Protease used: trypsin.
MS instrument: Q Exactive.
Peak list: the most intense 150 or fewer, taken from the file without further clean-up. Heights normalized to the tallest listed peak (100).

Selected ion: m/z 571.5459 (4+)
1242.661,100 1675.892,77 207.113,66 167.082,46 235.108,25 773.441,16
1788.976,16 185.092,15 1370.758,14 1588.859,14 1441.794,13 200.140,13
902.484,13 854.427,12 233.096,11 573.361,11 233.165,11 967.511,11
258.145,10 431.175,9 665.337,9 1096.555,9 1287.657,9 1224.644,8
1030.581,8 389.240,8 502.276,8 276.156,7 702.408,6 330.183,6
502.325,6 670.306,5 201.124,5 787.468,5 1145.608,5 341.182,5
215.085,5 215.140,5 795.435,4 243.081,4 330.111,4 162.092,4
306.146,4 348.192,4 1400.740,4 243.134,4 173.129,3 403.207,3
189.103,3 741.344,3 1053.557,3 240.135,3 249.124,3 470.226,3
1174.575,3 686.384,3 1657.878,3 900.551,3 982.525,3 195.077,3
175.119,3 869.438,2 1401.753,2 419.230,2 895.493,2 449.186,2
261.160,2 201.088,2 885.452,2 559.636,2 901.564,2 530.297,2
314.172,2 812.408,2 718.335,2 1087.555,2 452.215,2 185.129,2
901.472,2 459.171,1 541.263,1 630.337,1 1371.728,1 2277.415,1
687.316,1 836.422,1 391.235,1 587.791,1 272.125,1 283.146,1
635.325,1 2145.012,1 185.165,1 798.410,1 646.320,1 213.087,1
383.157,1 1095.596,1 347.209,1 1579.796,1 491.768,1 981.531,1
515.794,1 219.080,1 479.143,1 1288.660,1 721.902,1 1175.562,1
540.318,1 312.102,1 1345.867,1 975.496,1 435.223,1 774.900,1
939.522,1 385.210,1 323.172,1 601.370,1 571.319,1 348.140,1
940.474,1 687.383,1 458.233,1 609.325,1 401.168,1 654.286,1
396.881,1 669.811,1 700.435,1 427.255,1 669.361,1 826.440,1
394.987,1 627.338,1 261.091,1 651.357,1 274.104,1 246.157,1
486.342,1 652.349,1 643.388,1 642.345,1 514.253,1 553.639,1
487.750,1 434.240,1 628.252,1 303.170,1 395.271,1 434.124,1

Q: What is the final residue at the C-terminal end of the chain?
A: Lysine, symbol K.

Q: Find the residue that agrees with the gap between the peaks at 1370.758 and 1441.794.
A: The observed gap, 71.036, agrees with the residue mass of alanine (A), 71.037.

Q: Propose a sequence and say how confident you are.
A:
#1 EMSFISFAKPDKEAEALLEK [very strong]

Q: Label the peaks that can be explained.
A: 276.156 (y2), 389.240 (y3), 502.325 (y4), 573.361 (y5), 702.408 (y6), 773.441 (y7), 902.484 (y8), 1030.581 (y9), 515.794 (y9++), 1145.608 (y10), 1242.661 (y11), 1370.758 (y12), 1441.794 (y13), 1588.859 (y14), 530.297 (y14+++), 1675.892 (y15), 1788.976 (y16), 261.091 (b2), 258.145 (y2-H2O), 885.452 (y8-NH3), 1224.644 (y11-H2O), 1657.878 (y15-H2O), 243.081 (b2-H2O), 330.111 (b3-H2O), 233.096 (a2), 173.129 (IS-CO internal), 185.092 (PD-CO internal), 185.129 (AL internal), 200.140 (AK internal), 201.088 (EA internal), 201.124 (IS internal), 207.113 (SF-CO internal), 213.087 (PD internal), 215.140 (LE-CO internal), 219.080 (MS internal), 233.165 (FI-CO internal), 235.108 (SF internal), 243.134 (LE internal), 261.160 (FI internal), 272.125 (AEA internal), 306.146 (SFA internal), 314.172 (EAL internal), 330.183 (SFI-H2O internal), 341.182 (KPD internal), 347.209 (FAK internal), 348.192 (SFI internal), 385.210 (AEAL internal), 401.168 (EAEA internal), 419.230 (ISFA internal), 427.255 (EALL internal), 434.240 (SFAK internal), 435.223 (SFIS internal), 470.226 (PDKE internal), 541.263 (PDKEA internal), 670.306 (PDKEAE internal)

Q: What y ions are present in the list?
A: y2, y3, y4, y5, y6, y7, y8, y9, y10, y11, y12, y13, y14, y15 and y16.

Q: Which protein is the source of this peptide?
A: Putative 5'-nucleotidase (TPHV1_50079, A0A0B7GVV9, Treponema phagedenis), residues 353 to 372 (other genes whose proteins hold it: 1).